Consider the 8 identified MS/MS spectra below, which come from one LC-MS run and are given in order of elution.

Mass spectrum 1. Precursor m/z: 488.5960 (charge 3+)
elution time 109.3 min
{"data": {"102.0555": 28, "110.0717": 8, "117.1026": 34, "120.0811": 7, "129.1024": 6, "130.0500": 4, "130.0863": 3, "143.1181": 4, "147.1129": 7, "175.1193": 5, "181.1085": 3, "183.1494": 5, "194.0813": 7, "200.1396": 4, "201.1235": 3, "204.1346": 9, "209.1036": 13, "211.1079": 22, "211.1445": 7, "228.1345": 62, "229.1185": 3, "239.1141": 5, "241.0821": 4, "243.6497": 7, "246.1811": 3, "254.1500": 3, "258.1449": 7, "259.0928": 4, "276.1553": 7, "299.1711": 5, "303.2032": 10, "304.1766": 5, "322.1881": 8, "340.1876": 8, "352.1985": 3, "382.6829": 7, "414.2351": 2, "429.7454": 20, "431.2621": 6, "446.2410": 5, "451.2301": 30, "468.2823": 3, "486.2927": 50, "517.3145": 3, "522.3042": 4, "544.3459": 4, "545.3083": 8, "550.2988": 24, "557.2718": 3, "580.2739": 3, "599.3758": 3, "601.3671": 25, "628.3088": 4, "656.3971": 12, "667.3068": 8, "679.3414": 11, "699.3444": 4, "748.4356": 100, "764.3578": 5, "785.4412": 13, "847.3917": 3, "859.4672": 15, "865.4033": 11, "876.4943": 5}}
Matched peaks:
147.11  y1+ +K
276.16  y2+ +E
486.29  y4+ +PL
243.65  y4++
599.38  y5+ +I
656.40  y6+ +G
785.44  y7+ +E
209.10  b2+ +HA
322.19  b3+ +I
451.23  b4+ +E
550.30  b5+ +V
679.34  b6+ +E
865.40  b8+ +EG
129.10  y1-H2O+
130.09  y1-NH3+
258.14  y2-H2O+
468.28  y4-H2O+
304.18  b3-H2O+
847.39  b8-H2O+
181.11  a2+
522.30  a5+
340.19  internal PLE
102.06  imm(E)
110.07  imm(H)
Assignment: HAIEVEEGIPLEK, probability 99%
Chemical formula: C65H106N16O22
Calculated mass: 1462.7668 Da
Precursor error: -0.4 ppm
Neutral mass: 1462.766 Da
Another precursor seems to contribute: VQFGLQVGK, 2+, precursor 488.28. Ions: y2+ 204.13, b2+ 228.13, y3+ 303.20, y4+ 431.26, y5+ 544.35, b5+ 545.31, y6+ 601.37, y7+ 748.44, y8+ 876.49

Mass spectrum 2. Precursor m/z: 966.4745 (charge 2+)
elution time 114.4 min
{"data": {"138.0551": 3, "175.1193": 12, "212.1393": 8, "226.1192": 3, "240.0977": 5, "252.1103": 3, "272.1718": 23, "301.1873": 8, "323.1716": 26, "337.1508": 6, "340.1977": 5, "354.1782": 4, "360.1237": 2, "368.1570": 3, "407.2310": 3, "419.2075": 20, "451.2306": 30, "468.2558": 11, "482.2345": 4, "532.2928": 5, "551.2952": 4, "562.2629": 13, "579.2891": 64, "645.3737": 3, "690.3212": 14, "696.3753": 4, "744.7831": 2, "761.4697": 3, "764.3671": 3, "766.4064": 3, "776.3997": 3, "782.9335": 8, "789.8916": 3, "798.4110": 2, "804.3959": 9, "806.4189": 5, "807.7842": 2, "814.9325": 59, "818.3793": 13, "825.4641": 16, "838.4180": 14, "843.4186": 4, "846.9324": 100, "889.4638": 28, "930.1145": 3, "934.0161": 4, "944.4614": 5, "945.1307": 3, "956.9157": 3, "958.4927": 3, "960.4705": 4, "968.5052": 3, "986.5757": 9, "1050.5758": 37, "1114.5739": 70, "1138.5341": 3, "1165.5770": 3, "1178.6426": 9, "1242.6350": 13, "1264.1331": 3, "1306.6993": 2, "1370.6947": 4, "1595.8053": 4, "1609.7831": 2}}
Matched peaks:
175.12  y1+ +R
272.17  y2+ +P
419.21  y3+ +M[Oxidation]
532.29  y4+ +I
645.37  y5+ +L
889.46  y7+ +PM[Oxidation]
1114.57  y9+ +PQ
1242.64  y10+ +Q
1370.69  y11+ +Q
1595.81  y13+ +PQ
798.41  y13++
846.93  y14++ +P
240.10  b2+ +[Gln->pyro-Glu]-QQ
337.15  b3+ +P
562.26  b5+ +PQ
690.32  b6+ +Q
818.38  b7+ +Q
825.46  y7-CH4SO+
1050.58  y9-CH4SO+
1178.64  y10-CH4SO+
1306.70  y11-CH4SO+
766.41  y13-CH4SO++
789.89  y13-NH3++
814.93  y14-CH4SO++
838.42  y14-NH3++
226.12  internal QP
323.17  internal QPP
354.18  internal PQQ
451.23  internal QPPQ
482.23  internal PQQQ
579.29  internal PPQQQ
696.38  internal PQPM[Oxidation]LI
Assignment: [Gln->pyro-Glu]-QQPPQQQPQPM[Oxidation]LIM[Oxidation]PR, probability 99%
Chemical formula: C83H134N24O25S2
Calculated mass: 1930.9393 Da
Precursor error: -2.5 ppm
Protein match: Caprin homolog (Capr, Q9I7D3)
Neutral mass: 1930.934 Da

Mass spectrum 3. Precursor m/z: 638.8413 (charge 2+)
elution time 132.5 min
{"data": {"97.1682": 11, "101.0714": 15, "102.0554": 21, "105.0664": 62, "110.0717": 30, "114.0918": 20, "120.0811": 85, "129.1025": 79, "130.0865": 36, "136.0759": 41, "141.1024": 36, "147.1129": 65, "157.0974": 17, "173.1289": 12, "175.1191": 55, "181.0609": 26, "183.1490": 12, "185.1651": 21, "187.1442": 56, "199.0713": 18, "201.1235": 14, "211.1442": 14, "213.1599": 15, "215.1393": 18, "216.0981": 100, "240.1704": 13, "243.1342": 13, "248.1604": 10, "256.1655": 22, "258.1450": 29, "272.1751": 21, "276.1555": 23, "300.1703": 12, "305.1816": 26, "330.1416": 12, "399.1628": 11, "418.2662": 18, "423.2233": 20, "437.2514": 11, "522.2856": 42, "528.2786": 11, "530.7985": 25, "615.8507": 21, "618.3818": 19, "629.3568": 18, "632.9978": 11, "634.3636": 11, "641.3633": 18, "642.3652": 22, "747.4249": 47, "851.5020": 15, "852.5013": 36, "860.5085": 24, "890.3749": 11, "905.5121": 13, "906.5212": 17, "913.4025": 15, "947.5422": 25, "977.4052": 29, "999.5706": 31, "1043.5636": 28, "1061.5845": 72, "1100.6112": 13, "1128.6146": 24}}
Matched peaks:
147.11  y1+ +K
305.18  y3+ +SA
418.27  y4+ +L
618.38  y6+ +SI
747.42  y7+ +E
860.51  y8+ +I
947.54  y9+ +S
1061.58  y10+ +N
216.10  b2+ +SQ
330.14  b3+ +N
129.10  y1-H2O+
130.09  y1-NH3+
201.12  y2-NH3+
522.29  y10-H2O++
199.07  b2-NH3+
399.16  b4-H2O+
101.07  imm(Q)
102.06  imm(E)
Assignment: SQNSIESILSAK, probability 99%
Chemical formula: C53H93N15O21
Calculated mass: 1275.6670 Da
Precursor error: +0.8 ppm
Protein match: Discs large 5, isoform A (Dlg5, Q9VKG8)
Neutral mass: 1275.668 Da
Another precursor seems to contribute: RLEEIPLFEK, 2+, precursor 637.36. Ions: y2+ 276.16, y3+ 423.22, b4+ 528.28, b5+ 641.36, b7+ 851.50

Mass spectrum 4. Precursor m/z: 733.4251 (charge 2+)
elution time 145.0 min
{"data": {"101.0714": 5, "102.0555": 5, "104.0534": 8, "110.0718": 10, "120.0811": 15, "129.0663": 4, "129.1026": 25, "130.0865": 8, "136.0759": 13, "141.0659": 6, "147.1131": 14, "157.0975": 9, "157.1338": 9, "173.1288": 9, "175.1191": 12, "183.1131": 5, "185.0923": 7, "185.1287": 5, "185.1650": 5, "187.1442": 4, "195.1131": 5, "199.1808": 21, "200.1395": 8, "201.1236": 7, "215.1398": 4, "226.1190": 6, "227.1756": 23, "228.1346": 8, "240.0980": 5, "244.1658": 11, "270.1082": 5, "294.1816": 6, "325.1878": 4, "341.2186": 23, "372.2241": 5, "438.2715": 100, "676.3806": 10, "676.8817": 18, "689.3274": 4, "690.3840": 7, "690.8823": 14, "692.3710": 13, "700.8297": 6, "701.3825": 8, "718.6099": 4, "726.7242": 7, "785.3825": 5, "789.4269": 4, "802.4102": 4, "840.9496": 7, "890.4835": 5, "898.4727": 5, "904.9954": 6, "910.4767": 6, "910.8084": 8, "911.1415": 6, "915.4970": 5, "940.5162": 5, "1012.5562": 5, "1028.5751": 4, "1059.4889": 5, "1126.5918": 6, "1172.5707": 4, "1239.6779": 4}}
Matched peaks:
147.11  y1+ +K
244.17  y2+ +P
341.22  y3+ +P
438.27  y4+ +P
1012.56  y9+
1126.59  y10+ +N
1239.68  y11+ +L
676.88  y12++ +L
227.18  b2+ +LL
802.41  b7+
915.50  b8+ +L
1028.58  b9+ +I
129.10  y1-H2O+
130.09  y1-NH3+
785.38  b7-NH3+
898.47  b8-NH3+
199.18  a2+
195.11  internal PP
200.14  internal LN-CO
228.13  internal LN
104.05  imm(M)
Assignment: LLLNNSM[Oxidation]LIPPPK, probability 99%
Chemical formula: C67H116N16O18S
Calculated mass: 1464.8374 Da
Precursor error: -1.2 ppm
Protein match: Relative of woc, isoform C (row, A0A0B4KER0)
Neutral mass: 1464.836 Da

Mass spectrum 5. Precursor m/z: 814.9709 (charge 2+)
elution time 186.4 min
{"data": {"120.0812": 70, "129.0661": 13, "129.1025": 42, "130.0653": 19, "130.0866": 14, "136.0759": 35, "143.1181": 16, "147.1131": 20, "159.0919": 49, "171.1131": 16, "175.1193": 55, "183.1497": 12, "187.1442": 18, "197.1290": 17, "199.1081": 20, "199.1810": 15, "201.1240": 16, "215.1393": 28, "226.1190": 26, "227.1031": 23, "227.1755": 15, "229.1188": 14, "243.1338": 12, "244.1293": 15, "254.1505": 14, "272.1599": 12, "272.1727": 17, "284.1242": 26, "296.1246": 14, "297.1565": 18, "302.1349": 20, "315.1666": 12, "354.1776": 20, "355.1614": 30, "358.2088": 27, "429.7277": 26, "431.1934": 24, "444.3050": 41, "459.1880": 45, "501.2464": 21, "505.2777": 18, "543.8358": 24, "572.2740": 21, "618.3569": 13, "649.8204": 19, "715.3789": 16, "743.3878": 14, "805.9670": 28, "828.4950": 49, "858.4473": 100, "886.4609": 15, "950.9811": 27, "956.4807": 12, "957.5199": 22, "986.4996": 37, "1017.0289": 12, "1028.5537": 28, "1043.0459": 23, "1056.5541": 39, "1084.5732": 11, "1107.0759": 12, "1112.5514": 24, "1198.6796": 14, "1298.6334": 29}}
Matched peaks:
175.12  y1+ +R
444.31  y3+ +RL
543.84  y9++
244.13  b3+ +GVS
315.17  b4+ +A
743.39  b8+
957.52  b10+ +LT
1198.68  y10-NH3+
226.12  b3-H2O+
297.16  b4-H2O+
129.10  a2+
805.97  parent-H2O++
Assignment: GVSAVESILTLDRLR, probability 99%
Chemical formula: C70H125N21O23
Calculated mass: 1627.9257 Da
Precursor error: +0.9 ppm
Protein match: Kinesin heavy chain 73, isoform E (Khc-73, A0A0B4KFR5)
Neutral mass: 1627.927 Da

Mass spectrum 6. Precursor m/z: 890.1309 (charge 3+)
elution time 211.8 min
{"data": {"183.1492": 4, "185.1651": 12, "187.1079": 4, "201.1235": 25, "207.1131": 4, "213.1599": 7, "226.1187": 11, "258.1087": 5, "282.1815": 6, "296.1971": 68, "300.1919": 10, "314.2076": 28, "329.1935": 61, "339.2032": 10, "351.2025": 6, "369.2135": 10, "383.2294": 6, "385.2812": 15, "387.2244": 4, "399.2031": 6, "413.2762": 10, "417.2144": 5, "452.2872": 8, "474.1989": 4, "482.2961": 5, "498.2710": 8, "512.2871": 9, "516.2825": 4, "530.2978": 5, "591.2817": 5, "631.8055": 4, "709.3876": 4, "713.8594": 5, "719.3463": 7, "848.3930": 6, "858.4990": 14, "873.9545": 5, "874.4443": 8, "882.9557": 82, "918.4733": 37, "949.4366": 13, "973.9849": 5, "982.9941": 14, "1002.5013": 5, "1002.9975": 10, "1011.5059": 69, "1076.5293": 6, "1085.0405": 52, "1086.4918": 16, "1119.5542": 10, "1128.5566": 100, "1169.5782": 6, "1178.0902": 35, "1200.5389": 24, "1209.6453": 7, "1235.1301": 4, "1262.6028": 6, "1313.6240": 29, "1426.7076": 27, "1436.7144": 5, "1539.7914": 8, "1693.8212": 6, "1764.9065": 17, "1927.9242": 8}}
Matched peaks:
329.19  y3+ +GPR
719.35  y6+ +QFD
848.39  y7+ +E
949.44  y8+ +T
1086.49  y9+ +H
1200.54  y10+ +N
1313.62  y11+ +L
1426.71  y12+ +I
713.86  y12++
1539.79  y13+ +I
1764.91  y15+ +PQ
882.96  y15++
918.47  y16++ +A
982.99  y17++ +E
1011.51  y18++ +G
1085.04  y19++ +F
1128.56  y20++ +S
1178.09  y21++ +V
201.12  b2+ +LS
314.21  b3+ +I
413.28  b4+ +V
873.95  y15-H2O++
874.44  y15-NH3++
973.98  y17-H2O++
1002.50  y18-H2O++
1003.00  y18-NH3++
1076.53  y19-NH3++
1119.55  y20-H2O++
1169.58  y21-NH3++
296.20  b3-H2O+
482.30  b5-H2O+
385.28  a4+
185.17  internal IV-CO
187.11  internal VS
213.16  internal IV
226.12  internal PQ
258.11  internal EQ
282.18  internal SIV-H2O
300.19  internal SIV
339.20  internal PQI
387.22  internal SIVS
452.29  internal PQII
Assignment: LSIVSFGEAPQIILNHTEQFDGPR, probability 99%
Chemical formula: C120H186N32O37
Calculated mass: 2667.3657 Da
Precursor error: +1.9 ppm
Neutral mass: 2667.371 Da

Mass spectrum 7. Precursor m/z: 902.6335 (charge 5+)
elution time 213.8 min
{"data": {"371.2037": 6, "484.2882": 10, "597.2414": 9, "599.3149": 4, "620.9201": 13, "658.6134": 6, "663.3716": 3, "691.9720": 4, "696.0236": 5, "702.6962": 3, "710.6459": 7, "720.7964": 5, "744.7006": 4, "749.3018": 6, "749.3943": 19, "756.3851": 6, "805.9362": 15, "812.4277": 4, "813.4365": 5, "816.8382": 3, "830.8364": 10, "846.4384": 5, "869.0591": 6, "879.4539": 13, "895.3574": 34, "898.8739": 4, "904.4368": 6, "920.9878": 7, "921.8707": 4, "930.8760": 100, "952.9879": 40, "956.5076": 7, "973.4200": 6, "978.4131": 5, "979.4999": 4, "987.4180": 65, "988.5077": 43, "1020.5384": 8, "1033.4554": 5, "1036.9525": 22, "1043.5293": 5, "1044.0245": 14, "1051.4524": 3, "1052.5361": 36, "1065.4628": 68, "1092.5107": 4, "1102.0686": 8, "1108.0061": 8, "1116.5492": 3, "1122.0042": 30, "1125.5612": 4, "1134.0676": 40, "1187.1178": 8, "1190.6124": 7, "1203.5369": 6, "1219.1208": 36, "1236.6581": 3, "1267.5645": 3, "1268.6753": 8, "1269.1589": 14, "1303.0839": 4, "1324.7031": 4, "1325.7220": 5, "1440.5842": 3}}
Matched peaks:
371.20  y3+ +SHK
484.29  y4+ +I
599.31  y5+ +D
812.43  y7+ +NV
1325.72  y11+
663.37  y11++
749.39  y13++ +GD
805.94  y14++ +L
879.45  y15++ +M[Oxidation]
952.99  y16++ +F
988.51  y17++ +A
1052.54  y18++ +Q
1134.07  y19++ +Y
756.39  y19+++
1190.61  y20++ +L
1219.12  y21++ +G
1440.58  b12+
720.80  b12++
749.30  b13++ +G
830.84  b14++ +Y
895.36  b15++ +E
597.24  b15+++
930.88  b16++ +A
620.92  b16+++
987.42  b17++ +L
658.61  b17+++
1036.95  b18++ +V
1065.46  b19++ +G
710.65  b19+++
1122.00  b20++ +L
1203.54  b21++ +Y
1267.56  b22++ +Q
1303.08  b23++ +A
869.06  b23+++
920.99  y16-CH4SO++
956.51  y17-CH4SO++
979.50  y17-H2O++
1020.54  y18-CH4SO++
1043.53  y18-H2O++
1044.02  y18-NH3++
1102.07  y19-CH4SO++
1125.56  y19-NH3++
1187.12  y21-CH4SO++
921.87  b16-H2O++
978.41  b17-H2O++
Assignment: M[Oxidation]SDPNNRHELDDGYEALVGLYQAFM[Oxidation]LGDRPFLNVDISHK, probability 99%
Chemical formula: C197H298N54O64S2
Calculated mass: 4508.1165 Da
Precursor error: +3.2 ppm
Neutral mass: 4508.131 Da

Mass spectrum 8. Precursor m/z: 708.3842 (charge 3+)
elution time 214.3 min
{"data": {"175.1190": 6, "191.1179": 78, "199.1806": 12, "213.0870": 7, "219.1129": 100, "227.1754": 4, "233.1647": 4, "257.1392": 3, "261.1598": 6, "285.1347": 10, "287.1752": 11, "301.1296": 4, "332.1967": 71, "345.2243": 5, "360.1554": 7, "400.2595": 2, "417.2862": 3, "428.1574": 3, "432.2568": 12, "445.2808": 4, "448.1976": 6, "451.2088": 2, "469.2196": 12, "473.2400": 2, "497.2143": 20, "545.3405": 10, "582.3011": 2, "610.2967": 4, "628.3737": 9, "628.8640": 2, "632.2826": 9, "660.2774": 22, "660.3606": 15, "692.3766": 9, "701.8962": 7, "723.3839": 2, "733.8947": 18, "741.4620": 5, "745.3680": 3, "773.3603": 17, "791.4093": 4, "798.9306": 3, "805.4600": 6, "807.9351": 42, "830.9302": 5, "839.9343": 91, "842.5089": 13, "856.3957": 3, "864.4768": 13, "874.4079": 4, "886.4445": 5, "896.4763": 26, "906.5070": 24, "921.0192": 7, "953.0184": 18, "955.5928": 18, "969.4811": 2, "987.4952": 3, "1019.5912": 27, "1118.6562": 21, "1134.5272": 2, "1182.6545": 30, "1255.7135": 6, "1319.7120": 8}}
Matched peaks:
175.12  y1+ +R
345.22  y3+ +GI
432.26  y4+ +S
545.34  y5+ +I
692.38  y6+ +M[Oxidation]
805.46  y7+ +L
906.51  y8+ +T
1019.59  y9+ +I
1182.65  y10+ +Y
1319.71  y11+ +H
660.36  y11++
733.89  y12++ +F
791.41  y13++ +D
839.93  y14++ +P
896.48  y15++ +L
953.02  y16++ +L
219.11  b2+ +AF
332.20  b3+ +L
445.28  b4+ +L
628.37  y6-CH4SO+
741.46  y7-CH4SO+
842.51  y8-CH4SO+
955.59  y9-CH4SO+
1118.66  y10-CH4SO+
1255.71  y11-CH4SO+
701.90  y12-CH4SO++
807.94  y14-CH4SO++
830.93  y14-H2O++
864.48  y15-CH4SO++
921.02  y16-CH4SO++
191.12  a2+
417.29  a4+
199.18  internal LL-CO
213.09  internal PD
227.18  internal LL
233.16  internal FL-CO
257.14  internal FH-CO
261.16  internal FL
285.13  internal FH
301.13  internal HY
360.16  internal PDF
448.20  internal FHY
473.24  internal LPDF
497.21  internal PDFH
660.28  internal PDFHY
773.36  internal PDFHYI
Assignment: AFLLPDFHYITLM[Oxidation]ISGIR, probability 99%
Chemical formula: C101H155N23O25S
Calculated mass: 2122.1285 Da
Precursor error: +1.1 ppm
Protein match: Staphylococcal nuclease domain-containing protein 1 (Tudor-SN, Q9W0S7)
Neutral mass: 2122.131 Da

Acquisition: Origin (species): Drosophila melanogaster. Conditions of this sample: strain: S2R+; material: cells; genotype: control knockdown (lacZ dsRNA). The protease used was trypsin. Which instrument and fragmentation? Q Exactive Plus and HCD.